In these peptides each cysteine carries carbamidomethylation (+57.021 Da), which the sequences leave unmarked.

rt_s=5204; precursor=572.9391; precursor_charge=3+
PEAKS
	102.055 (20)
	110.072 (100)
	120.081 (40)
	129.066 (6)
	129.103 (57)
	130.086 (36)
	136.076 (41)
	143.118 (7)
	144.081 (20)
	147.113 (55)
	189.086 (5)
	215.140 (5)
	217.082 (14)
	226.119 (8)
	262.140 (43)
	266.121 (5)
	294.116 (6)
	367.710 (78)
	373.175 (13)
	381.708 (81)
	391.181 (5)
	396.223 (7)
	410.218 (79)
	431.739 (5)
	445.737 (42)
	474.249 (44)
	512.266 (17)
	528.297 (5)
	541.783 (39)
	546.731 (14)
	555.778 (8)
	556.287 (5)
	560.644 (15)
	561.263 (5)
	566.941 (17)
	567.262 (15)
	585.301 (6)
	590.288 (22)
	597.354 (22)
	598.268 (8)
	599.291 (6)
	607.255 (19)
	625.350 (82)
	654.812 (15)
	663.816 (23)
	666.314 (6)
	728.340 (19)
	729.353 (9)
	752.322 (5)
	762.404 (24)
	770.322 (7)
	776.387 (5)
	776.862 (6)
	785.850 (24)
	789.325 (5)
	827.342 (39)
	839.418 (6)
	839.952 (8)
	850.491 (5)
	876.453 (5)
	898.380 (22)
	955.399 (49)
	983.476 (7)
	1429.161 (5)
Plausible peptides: {"(pyro)-QMRIIHGAGYSEEDK": 0.99}
Mods: cyclisation to pyroglutamate on the N-terminus; Calculated mass: 1715.7937 Da; Mass error: +1.0 ppm; Protein: Guanine nucleotide-binding protein subunit alpha-11 (GNA11, P29992); Location: 58-72; Protein's organism: Homo sapiens; Precursor neutral mass: 1715.795 Da; Order not fixed by the main ion series: Q1-I4
Identified fragments: 102.055 is imm E | 110.072 is imm H | 129.066 is internal GA | 129.103 is y1-H2O | 130.086 is y1-NH3 | 136.076 is imm Y | 147.113 is y1 | 189.086 is internal SE-CO | 217.082 is internal SE | 262.140 is y2 | 373.175 is y3-H2O | 381.708 is b6++ | 391.181 is y3 | 410.218 is b7++ | 445.737 is b8++ | 474.249 is b9++ | 512.266 is b4 | 546.731 is y10++ | 555.778 is b10++ | 566.941 is p-H2O+++ | 567.262 is p-NH3+++ | 590.288 is b11-H2O++ | 597.354 is a5 | 599.291 is b11++ | 607.255 is y5 | 625.350 is b5 | 654.812 is b12-H2O++ | 663.816 is b12++ | 728.340 is b13++ | 729.353 is y13-NH3++ | 762.404 is b6 | 770.322 is y6 | 785.850 is b14++ | 827.342 is y7 | 898.380 is y8 | 955.399 is y9

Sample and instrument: The sample was sourced from Homo sapiens. Peptides were produced with trypsin as the protease. How were the ions fragmented? By HCD.